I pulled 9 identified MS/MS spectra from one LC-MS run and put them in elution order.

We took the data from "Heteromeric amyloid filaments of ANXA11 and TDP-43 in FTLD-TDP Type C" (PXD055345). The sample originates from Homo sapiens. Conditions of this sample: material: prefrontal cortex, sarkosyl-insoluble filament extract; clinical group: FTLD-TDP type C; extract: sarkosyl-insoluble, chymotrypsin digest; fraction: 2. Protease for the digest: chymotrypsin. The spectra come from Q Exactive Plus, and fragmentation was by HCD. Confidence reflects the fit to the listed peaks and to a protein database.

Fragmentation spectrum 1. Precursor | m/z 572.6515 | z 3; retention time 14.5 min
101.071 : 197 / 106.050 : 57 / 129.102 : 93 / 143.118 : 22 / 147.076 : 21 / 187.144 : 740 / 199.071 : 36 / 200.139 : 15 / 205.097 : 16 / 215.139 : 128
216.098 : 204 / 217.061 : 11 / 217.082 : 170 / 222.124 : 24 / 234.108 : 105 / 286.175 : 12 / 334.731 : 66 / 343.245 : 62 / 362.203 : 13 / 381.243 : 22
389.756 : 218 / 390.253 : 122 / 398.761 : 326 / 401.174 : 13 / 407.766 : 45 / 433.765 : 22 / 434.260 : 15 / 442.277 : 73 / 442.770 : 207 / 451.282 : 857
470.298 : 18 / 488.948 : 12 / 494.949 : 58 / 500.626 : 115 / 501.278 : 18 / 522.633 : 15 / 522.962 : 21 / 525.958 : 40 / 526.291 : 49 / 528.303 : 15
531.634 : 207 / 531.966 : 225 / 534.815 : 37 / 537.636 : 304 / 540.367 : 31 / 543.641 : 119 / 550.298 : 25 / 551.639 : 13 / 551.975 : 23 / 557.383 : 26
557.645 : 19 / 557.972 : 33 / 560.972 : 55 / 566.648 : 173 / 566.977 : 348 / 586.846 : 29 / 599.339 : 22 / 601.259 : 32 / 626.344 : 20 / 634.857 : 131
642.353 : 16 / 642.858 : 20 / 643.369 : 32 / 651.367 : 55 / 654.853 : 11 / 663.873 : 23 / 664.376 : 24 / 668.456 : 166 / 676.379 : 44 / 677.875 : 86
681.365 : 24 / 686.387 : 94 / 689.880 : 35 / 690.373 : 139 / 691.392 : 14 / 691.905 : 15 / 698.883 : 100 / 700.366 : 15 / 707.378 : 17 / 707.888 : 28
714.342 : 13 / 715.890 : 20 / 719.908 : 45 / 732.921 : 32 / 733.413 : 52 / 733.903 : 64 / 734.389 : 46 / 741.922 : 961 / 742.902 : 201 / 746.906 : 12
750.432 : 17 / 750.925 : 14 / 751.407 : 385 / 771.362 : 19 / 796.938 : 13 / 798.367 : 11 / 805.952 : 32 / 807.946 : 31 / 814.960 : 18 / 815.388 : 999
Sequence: TIAEERDKRLAAKQS
ID confidence: very high, 99%
Peak annotations:
- immonium Q, 101.07
- y(1), 106.05
- a(2), 187.14
- internal-AK, 200.14
- b(2), 215.14
- y(2)-H2O, 216.10
- y(2)-NH3, 217.08
- y(2), 234.11
- b(3), 286.18
- y(3), 362.20
- y(8)-H2O++, 442.28
- y(8)-NH3++, 442.77
- y(8)++, 451.28
- y(13)+++, 501.28
- b(9)++, 550.30
- prec-H2O+++, 566.65
- prec-NH3+++, 566.98
- y(10)++, 586.85
- b(11)++, 642.35
- y(11)-NH3++, 642.86
- y(11)++, 651.37
- b(12)++, 677.88
- b(6), 700.37
- y(12)-NH3++, 707.38
- y(12)++, 715.89
- b(13)-H2O++, 732.92
- b(13)-NH3++, 733.41
- b(13)++, 741.92
- y(13)++, 751.41
- b(14)-H2O++, 796.94
- b(7)-NH3, 798.37
- b(14)++, 805.95
- y(14)++, 807.95
- b(7), 815.39

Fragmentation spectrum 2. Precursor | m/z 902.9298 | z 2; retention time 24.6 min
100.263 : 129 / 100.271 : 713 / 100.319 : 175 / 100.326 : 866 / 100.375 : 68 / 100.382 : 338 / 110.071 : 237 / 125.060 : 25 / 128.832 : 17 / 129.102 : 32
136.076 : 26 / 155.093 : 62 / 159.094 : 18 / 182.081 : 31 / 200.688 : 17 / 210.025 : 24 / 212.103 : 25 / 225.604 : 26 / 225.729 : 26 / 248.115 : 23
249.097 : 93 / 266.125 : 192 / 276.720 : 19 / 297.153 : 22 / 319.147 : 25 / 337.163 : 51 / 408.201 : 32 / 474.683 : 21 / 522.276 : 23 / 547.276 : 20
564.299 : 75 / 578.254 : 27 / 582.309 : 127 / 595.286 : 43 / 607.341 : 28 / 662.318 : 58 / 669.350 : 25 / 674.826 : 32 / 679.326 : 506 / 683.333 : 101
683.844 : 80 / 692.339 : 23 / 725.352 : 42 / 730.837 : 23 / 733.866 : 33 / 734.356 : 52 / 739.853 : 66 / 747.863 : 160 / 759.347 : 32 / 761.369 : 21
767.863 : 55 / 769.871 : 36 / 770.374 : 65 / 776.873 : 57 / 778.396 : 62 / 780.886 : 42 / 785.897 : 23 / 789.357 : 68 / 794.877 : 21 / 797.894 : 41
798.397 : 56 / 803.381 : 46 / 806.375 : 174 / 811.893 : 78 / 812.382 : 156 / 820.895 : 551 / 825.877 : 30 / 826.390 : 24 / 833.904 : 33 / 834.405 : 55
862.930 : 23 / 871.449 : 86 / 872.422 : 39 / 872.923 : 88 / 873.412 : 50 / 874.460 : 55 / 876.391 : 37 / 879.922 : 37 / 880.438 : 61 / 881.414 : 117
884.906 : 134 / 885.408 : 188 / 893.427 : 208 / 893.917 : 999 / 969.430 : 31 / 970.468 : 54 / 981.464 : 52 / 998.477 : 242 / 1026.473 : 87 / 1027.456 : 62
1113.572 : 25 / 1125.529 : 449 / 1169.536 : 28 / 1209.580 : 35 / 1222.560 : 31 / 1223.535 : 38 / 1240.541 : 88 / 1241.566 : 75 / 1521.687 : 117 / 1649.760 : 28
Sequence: HQAARDVGYPNREGAY with an M+1 precursor
ID confidence: very high, 99%
Peak annotations:
- immonium H, 110.07
- immonium Y, 136.08
- y(1), 182.08
- internal-PN, 212.10
- b(2)-H2O, 248.12
- b(2)-NH3, 249.10
- b(2), 266.13
- b(3)-H2O, 319.15
- b(3), 337.16
- b(4), 408.20
- b(5)-NH3, 547.28
- b(5), 564.30
- y(5)-NH3, 578.25
- y(5), 595.29
- b(12)-NH3++, 674.83
- b(6), 679.33
- b(12)++, 683.33
- y(13)-H2O++, 725.35
- y(13)++, 734.36
- b(13)++, 747.86
- b(7)-NH3, 761.37
- b(14)-NH3++, 767.86
- y(14)++, 769.87
- y(14)++ M+1, 770.37
- b(7), 778.40
- y(7)-NH3, 789.36
- b(15)-NH3++, 803.38
- y(7), 806.38
- b(15)++, 811.89
- y(15)++, 833.90
- y(15)++ M+1, 834.41
- prec-H2O++, 893.43
- prec-NH3++, 893.92
- y(8), 969.43
- b(9)-NH3, 981.46
- b(9), 998.48
- y(9), 1026.47
- y(10), 1125.53
- b(11), 1209.58
- y(11)-H2O, 1222.56
- y(11)-NH3, 1223.54
- y(11), 1240.54
- y(14)-NH3, 1521.69
- y(15)-NH3, 1649.76

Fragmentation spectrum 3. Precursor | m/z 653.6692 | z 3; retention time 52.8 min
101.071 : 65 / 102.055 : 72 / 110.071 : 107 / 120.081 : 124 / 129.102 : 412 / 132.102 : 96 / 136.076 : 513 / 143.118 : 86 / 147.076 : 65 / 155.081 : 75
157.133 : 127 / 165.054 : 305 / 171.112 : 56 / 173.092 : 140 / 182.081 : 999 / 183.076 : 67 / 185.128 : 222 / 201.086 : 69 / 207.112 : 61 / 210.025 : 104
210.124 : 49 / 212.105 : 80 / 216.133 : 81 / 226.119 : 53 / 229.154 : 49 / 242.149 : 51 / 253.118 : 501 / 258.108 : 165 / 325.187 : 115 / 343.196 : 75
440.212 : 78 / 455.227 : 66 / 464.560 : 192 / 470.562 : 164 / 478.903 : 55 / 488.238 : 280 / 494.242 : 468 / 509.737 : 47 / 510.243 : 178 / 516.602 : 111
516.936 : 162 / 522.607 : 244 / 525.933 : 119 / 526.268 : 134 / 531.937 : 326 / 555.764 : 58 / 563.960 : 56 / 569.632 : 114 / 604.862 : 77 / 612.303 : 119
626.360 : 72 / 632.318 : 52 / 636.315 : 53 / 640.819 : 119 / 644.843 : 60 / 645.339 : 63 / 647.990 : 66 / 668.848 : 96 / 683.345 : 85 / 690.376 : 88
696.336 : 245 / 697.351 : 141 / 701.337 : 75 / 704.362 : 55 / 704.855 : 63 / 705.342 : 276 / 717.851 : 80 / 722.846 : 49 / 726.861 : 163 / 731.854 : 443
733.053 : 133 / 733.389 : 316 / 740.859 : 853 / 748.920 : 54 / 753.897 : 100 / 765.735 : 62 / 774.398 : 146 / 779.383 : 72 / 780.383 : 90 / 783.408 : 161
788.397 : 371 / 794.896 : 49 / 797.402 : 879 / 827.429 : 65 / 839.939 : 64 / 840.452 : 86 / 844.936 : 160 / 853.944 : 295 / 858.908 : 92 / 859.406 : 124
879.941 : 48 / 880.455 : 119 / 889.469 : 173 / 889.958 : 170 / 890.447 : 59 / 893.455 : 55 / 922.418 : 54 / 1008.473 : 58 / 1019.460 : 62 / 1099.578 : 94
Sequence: EAGISKN[+0.9840]GQTREHALLAY
ID confidence: high, 95%
Peak annotations:
- immonium Q, 101.07
- a(1), 102.06
- immonium H, 110.07
- immonium Y, 136.08
- internal-GI-CO, 143.12
- internal-AL-CO, 157.13
- internal-GI, 171.11
- a(2), 173.09
- y(1), 182.08
- b(2)-H2O, 183.08
- internal-AL, 185.13
- b(2), 201.09
- internal-SK, 216.13
- internal-AGI, 242.15
- y(2), 253.12
- b(3), 258.11
- b(5)-H2O, 440.21
- b(10)++, 494.24
- prec-NH3+++, 647.99
- b(13)-H2O++, 696.34
- b(13)++, 705.34
- b(14)-H2O++, 731.85
- b(14)++, 740.86
- b(15)-H2O++, 788.40
- b(15)++, 797.40
- b(16)-H2O++, 844.94
- b(16)++, 853.94
- b(17)-H2O++, 880.46
- b(17)++, 889.47

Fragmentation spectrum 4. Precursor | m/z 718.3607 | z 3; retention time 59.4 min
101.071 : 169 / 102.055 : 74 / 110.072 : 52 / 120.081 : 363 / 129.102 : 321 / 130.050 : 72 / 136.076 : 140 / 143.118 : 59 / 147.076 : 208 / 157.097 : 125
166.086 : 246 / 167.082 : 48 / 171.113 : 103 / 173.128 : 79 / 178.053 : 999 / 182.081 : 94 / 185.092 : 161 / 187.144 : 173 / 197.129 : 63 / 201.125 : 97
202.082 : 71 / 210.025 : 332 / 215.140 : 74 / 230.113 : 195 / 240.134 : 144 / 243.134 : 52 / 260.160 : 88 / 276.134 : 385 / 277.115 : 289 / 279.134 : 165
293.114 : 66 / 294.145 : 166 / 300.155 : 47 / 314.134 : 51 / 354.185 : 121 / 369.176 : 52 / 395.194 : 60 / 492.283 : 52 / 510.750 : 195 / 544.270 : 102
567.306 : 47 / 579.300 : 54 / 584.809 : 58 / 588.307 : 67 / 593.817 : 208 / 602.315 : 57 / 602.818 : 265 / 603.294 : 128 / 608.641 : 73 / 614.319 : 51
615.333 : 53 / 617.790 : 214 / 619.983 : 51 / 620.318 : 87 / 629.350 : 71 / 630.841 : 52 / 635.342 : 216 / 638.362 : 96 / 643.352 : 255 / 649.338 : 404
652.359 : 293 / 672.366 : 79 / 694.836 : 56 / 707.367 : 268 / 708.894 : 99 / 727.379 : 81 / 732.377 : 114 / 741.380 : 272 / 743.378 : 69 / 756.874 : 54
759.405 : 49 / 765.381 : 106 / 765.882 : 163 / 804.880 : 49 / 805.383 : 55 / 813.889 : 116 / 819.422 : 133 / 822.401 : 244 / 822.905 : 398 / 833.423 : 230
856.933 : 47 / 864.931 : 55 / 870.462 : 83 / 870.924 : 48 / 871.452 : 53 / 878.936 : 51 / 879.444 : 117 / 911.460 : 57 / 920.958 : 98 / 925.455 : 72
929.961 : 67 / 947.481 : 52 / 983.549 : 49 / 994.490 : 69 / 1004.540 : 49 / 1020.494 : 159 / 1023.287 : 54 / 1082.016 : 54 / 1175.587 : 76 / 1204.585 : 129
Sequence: TIDRQQKLEESSNNLTQF with an M+2 precursor
ID confidence: high, 90%
Peak annotations:
- immonium Q, 101.07
- immonium E, 102.06
- immonium F, 120.08
- y(1), 166.09
- a(2), 187.14
- b(2)-H2O, 197.13
- b(2), 215.14
- y(2)-H2O, 276.13
- y(2)-NH3, 277.12
- y(2), 294.15
- y(3), 395.19
- b(8)++, 492.28
- b(5), 614.32
- b(13)-NH3++, 756.87
- b(13)++, 765.38
- b(13)++ M+1, 765.88
- y(7)-H2O, 805.38
- b(14)-NH3++, 813.89
- b(14)++, 822.40
- b(14)++ M+1, 822.91
- y(14)++, 833.42
- b(15)++, 878.94
- b(15)++ M+1, 879.44
- y(15)++, 911.46
- b(16)-NH3++, 920.96
- b(8), 983.55

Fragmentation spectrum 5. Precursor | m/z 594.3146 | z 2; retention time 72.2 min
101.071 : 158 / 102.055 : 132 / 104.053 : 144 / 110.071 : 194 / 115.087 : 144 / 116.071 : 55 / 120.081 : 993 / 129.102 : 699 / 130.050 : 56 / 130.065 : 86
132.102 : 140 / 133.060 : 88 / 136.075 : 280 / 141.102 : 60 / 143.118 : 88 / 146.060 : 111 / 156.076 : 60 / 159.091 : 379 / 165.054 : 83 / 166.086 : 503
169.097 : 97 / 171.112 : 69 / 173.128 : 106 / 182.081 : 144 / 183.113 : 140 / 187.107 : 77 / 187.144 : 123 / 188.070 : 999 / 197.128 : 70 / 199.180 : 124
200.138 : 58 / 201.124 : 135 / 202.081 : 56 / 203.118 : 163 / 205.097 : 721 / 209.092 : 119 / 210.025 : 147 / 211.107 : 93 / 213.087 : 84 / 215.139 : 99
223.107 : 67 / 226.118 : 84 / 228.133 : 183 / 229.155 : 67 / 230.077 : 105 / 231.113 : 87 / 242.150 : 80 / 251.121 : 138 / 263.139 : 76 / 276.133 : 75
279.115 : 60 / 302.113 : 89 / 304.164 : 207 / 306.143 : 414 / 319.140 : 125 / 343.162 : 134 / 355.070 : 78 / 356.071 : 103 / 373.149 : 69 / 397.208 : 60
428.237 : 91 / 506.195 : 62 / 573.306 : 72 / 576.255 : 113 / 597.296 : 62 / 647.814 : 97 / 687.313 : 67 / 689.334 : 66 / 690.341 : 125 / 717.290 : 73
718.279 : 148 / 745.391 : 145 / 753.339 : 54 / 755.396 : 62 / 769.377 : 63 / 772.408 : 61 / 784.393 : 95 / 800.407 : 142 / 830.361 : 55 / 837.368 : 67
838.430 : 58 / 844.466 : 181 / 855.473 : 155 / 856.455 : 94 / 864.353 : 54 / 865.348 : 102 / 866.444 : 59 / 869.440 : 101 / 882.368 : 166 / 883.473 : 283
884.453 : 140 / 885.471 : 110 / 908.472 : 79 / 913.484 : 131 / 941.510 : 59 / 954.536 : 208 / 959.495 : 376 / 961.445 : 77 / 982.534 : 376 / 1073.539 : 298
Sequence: INDVERGVVW with an M+1 precursor
ID confidence: very high, 99%
Peak annotations:
- immonium E, 102.06
- immonium W, 159.09
- a(2), 200.14
- y(1), 205.10
- b(2)-NH3, 211.11
- b(2), 228.13
- y(2), 304.16
- b(3), 343.16
- y(6), 745.39
- b(7), 784.39
- y(7), 844.47
- a(8), 855.47
- b(8)-NH3, 866.44
- b(8), 883.47
- a(9), 954.54
- y(8), 959.50
- b(9), 982.53
- y(9), 1073.54

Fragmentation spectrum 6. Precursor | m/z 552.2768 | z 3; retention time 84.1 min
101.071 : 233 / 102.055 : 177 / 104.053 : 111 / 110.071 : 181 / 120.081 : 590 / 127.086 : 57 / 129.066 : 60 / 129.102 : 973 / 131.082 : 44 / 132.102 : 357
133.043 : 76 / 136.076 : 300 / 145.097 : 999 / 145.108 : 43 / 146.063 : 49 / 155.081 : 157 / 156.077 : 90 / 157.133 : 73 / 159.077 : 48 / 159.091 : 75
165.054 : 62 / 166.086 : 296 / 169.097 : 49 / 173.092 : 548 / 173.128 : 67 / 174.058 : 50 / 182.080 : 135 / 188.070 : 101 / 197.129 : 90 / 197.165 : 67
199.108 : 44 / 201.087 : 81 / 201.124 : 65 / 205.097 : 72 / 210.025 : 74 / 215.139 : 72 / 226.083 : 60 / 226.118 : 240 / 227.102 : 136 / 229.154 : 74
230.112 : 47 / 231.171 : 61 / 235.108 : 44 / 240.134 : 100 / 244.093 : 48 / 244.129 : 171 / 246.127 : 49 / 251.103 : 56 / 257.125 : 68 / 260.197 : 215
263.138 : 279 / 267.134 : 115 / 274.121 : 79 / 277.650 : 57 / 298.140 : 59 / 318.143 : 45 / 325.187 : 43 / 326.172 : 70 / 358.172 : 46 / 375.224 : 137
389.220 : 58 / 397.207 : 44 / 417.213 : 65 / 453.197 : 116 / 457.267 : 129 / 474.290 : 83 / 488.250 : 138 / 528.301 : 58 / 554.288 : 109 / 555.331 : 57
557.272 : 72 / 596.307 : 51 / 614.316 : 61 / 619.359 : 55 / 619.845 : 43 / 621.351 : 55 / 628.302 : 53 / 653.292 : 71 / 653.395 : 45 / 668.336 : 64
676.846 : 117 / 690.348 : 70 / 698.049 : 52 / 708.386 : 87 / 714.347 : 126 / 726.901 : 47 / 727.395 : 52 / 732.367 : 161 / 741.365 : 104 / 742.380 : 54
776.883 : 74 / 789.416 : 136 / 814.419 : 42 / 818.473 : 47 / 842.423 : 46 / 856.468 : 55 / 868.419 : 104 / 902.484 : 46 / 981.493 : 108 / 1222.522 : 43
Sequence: TAENEKLC[+57.0215]SFVDKL with an M+1 precursor
ID confidence: very high, 99%
Peak annotations:
- immonium E, 102.06
- immonium F, 120.08
- y(1), 132.10
- immonium C(cam), 133.04
- a(2), 145.10
- b(2)-H2O, 155.08
- b(2), 173.09
- y(2), 260.20
- y(3), 375.22
- y(4)-NH3, 457.27
- y(4), 474.29
- y(5), 621.35
- y(11)-NH3++, 668.34
- y(11)++, 676.85
- y(6), 708.39
- y(12)-H2O++, 732.37
- y(12)++, 741.37
- y(13)++, 776.88
- y(7), 868.42
- y(8), 981.49

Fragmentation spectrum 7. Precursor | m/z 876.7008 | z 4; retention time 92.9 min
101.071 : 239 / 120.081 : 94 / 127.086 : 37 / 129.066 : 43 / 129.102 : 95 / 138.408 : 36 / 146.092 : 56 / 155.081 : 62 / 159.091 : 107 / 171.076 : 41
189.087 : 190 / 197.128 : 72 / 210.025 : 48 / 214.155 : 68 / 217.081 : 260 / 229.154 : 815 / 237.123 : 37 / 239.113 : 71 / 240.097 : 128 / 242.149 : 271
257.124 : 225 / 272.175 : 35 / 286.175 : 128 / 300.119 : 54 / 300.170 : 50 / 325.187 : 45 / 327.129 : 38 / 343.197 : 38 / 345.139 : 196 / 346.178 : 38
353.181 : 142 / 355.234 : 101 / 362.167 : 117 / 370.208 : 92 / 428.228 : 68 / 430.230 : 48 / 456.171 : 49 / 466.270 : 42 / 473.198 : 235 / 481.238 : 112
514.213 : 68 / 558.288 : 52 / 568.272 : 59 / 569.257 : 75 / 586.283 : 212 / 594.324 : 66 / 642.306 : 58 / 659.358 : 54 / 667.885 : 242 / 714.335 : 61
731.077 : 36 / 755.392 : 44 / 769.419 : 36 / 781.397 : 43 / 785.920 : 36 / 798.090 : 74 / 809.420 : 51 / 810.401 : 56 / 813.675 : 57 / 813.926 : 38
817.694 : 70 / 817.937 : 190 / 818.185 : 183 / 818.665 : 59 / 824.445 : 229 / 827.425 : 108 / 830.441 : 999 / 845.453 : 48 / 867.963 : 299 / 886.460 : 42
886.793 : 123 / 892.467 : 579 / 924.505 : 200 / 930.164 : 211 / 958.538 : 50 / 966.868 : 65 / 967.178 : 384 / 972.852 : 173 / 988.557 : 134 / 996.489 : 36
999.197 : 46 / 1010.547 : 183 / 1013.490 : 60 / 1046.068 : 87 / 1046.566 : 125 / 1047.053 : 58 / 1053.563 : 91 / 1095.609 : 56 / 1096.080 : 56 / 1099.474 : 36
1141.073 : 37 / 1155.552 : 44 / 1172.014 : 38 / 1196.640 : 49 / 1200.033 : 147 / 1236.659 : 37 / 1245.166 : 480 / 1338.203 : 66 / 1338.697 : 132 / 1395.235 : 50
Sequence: SEQQLQLWPSDVDKLSPTDNLPRGSRAHITL with an M+2 precursor
ID confidence: high, 90%
Peak annotations:
- immonium Q, 101.07
- immonium W, 159.09
- a(2), 189.09
- b(2), 217.08
- y(4)++, 242.15
- internal-QQ, 257.12
- internal-LW-CO, 272.18
- internal-PSD, 300.12
- internal-LW, 300.17
- internal-NLP, 325.19
- b(3)-H2O, 327.13
- internal-VDK, 343.20
- b(3), 345.14
- internal-LQL, 355.23
- internal-QQL, 370.21
- internal-QLW, 428.23
- b(4)-NH3, 456.17
- b(4), 473.20
- internal-PSDVD, 514.21
- a(5), 558.29
- b(5)-H2O, 568.27
- b(5)-NH3, 569.26
- b(5), 586.28
- internal-PSDVDK, 642.31
- y(12)++, 667.89
- b(6), 714.34
- y(22)+++, 798.09
- b(7)-H2O, 809.42
- b(7)-NH3, 810.40
- y(15)++, 824.45
- b(7), 827.43
- y(23)+++, 830.44
- y(16)++, 867.96
- y(24)+++, 892.47
- y(17)++, 924.51
- y(25)+++, 930.16
- y(26)+++, 972.85
- y(18)++, 988.56
- b(8)-NH3, 996.49
- y(27)+++, 1010.55
- b(8), 1013.49
- y(19)++, 1046.07
- y(19)++ M+1, 1046.57
- y(20)++, 1095.61
- y(22)++, 1196.64
- y(23)-NH3++, 1236.66
- y(23)++, 1245.17
- y(24)++, 1338.20
- y(24)++ M+1, 1338.70

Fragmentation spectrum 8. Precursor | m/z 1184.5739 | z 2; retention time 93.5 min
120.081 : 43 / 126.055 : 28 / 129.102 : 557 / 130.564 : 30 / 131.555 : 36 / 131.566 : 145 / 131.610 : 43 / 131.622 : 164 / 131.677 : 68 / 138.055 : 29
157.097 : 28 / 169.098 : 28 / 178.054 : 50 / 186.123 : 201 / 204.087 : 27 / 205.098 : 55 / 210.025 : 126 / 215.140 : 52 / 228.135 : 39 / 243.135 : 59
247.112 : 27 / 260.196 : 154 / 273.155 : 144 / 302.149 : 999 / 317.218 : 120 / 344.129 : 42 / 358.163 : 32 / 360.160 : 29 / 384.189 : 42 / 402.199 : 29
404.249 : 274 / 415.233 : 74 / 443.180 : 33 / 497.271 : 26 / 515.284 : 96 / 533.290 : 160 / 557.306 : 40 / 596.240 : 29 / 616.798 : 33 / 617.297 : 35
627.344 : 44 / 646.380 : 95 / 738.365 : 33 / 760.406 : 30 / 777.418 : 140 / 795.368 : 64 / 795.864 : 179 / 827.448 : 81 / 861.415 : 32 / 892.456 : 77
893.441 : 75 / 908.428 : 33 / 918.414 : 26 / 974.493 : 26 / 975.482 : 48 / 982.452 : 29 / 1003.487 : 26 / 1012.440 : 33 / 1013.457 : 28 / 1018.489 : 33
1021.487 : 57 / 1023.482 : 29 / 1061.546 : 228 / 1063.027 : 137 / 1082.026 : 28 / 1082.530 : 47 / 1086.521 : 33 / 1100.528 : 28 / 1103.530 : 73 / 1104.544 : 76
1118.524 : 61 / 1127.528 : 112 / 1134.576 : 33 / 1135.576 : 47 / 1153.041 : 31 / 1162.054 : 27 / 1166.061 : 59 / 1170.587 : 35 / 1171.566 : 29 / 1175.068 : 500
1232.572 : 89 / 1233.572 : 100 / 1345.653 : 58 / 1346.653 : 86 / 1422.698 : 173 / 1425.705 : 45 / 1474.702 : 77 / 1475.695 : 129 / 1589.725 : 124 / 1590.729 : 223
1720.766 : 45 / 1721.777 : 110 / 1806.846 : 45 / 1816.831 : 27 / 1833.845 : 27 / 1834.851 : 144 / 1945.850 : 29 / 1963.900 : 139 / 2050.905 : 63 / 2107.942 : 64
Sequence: EITGRTTTNEELEDMLESGKL with an M+2 precursor
ID confidence: very high, 99%
Peak annotations:
- a(2), 215.14
- b(2), 243.14
- y(2), 260.20
- internal-SGK, 273.16
- y(3), 317.22
- internal-LED, 358.16
- internal-DML, 360.16
- internal-ESGK, 402.20
- y(4), 404.25
- y(5)-H2O, 515.28
- y(5), 533.29
- b(5), 557.31
- b(11)++, 616.80
- b(11)++ M+1, 617.30
- y(6), 646.38
- y(7)-NH3, 760.41
- y(7), 777.42
- b(14)++, 795.37
- y(14)-NH3++, 795.86
- y(8), 892.46
- b(16)-H2O++, 908.43
- b(9), 974.49
- y(9)-H2O, 1003.49
- y(9), 1021.49
- b(10)-NH3, 1086.52
- b(10), 1103.53
- y(10), 1134.58
- y(10) M+1, 1135.58
- prec-NH3++, 1175.07
- b(11), 1232.57
- b(11) M+1, 1233.57
- b(12), 1345.65
- b(12) M+1, 1346.65
- b(13), 1474.70
- b(13) M+1, 1475.70
- b(14), 1589.73
- y(14)-NH3, 1590.73
- b(15), 1720.77
- b(15) M+1, 1721.78
- b(16)-NH3, 1816.83
- b(16), 1833.85
- b(16) M+1, 1834.85
- b(17)-NH3, 1945.85

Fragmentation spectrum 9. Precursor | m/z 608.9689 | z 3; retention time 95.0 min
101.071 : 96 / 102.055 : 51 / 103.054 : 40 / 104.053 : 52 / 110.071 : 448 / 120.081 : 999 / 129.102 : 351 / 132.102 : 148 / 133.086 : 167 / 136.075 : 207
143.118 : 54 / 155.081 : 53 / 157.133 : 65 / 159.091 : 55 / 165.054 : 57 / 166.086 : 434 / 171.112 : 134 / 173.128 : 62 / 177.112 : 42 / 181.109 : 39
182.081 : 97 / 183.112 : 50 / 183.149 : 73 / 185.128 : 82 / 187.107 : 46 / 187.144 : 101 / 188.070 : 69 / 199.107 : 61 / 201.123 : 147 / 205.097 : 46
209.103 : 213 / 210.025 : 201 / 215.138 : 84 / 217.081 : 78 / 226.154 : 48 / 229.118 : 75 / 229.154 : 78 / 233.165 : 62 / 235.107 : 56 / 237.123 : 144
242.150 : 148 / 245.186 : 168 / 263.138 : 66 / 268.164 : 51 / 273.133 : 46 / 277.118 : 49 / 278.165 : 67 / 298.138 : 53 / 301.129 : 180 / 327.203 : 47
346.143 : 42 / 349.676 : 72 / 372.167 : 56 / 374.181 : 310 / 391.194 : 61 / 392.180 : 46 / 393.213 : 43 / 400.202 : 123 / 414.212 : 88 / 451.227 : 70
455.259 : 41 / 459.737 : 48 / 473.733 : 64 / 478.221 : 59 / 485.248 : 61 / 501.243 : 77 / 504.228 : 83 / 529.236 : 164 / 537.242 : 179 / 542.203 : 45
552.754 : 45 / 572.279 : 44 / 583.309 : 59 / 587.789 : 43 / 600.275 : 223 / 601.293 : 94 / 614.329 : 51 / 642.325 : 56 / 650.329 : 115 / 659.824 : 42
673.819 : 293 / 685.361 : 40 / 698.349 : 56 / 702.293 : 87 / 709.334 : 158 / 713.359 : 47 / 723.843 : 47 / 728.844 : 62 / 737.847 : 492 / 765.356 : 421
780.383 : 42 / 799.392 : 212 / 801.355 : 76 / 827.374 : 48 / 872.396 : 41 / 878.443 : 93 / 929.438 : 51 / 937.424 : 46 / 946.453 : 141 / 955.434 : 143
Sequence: TPKQQTDFLDIYHAF with an M+1 precursor
ID confidence: very high, 99%
Peak annotations:
- immonium Q, 101.07
- immonium H, 110.07
- immonium F, 120.08
- immonium Y, 136.08
- y(1), 166.09
- a(2), 171.11
- b(2), 199.11
- y(2), 237.12
- b(3), 327.20
- internal-YHA, 372.17
- y(3), 374.18
- b(7)-H2O++, 391.19
- internal-DIY, 392.18
- b(7)++, 400.20
- internal-IYH, 414.21
- b(4), 455.26
- b(8)++, 473.73
- internal-IYHA, 485.25
- internal-DIYH, 529.24
- y(4), 537.24
- b(5), 583.31
- b(10)++, 587.79
- y(5), 650.33
- internal-PKQQTD, 698.35
- y(6), 765.36
- b(7), 799.39
- y(7), 878.44
- b(8)-NH3, 929.44
- b(8), 946.45